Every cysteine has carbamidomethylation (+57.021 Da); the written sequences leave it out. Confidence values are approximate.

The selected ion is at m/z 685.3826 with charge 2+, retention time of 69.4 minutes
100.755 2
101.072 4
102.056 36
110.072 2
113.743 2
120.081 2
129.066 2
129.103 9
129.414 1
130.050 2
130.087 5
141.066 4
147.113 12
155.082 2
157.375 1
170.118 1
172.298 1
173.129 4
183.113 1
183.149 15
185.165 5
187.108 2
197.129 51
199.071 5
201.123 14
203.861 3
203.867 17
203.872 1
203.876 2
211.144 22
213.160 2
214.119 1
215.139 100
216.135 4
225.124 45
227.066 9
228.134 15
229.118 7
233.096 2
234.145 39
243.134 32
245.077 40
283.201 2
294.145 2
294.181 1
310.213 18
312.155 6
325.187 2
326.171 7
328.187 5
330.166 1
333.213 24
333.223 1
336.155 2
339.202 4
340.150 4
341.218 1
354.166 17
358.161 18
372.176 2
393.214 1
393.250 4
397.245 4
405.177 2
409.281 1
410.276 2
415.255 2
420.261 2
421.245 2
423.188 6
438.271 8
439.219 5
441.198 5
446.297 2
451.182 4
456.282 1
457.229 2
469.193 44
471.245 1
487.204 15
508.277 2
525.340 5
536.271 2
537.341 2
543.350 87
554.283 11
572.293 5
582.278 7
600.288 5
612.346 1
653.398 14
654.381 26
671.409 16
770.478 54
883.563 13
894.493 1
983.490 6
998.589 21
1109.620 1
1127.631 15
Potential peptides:
1. ELEDIVQPIVSK (prob. 0.99)
Theoretical neutral mass: 1368.7500 Da | Mass error: +0.4 ppm | Matched intensity: 82% | Cleavages seen: 10 of 11 | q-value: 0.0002 | Order not shown by the fragments: E1-L2
Peaks accounted for: 147.113 is y1, 234.145 is y2, 333.213 is y3, 446.297 is y4, 543.350 is y5, 671.409 is y6, 770.478 is y7, 883.563 is y8, 998.589 is y9, 1127.631 is y10, 243.134 is b2, 372.176 is b3, 487.204 is b4, 600.288 is b5, 129.103 is y1-H2O, 130.087 is y1-NH3, 216.135 is y2-H2O, 525.340 is y5-H2O, 653.398 is y6-H2O, 654.381 is y6-NH3, 1109.620 is y10-H2O, 612.346 is y11-NH3²⁺, 225.124 is b2-H2O, 354.166 is b3-H2O, 469.193 is b4-H2O, 582.278 is b5-H2O, 102.056 is a1, 215.139 is a2, 572.293 is a5, 183.149 is PI-CO internal, 185.165 is IV-CO internal, 187.108 is VS internal, 201.123 is DI-CO internal, 211.144 is PI internal, 213.160 is IV internal, 227.066 is ED-H2O internal, 228.134 is VQ internal, 229.118 is DI internal, 245.077 is ED internal, 310.213 is PIV internal, 325.187 is VQP internal, 328.187 is DIV internal, 339.202 is QPI internal, 340.150 is LED-H2O internal, 341.218 is IVQ internal, 358.161 is LED internal, 397.245 is PIVS internal, 438.271 is IVQP internal, 457.229 is EDIV internal, 471.245 is LEDI internal, 101.072 is immonium Q

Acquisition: The proteins were cleaved with trypsin. Recorded on Q Exactive.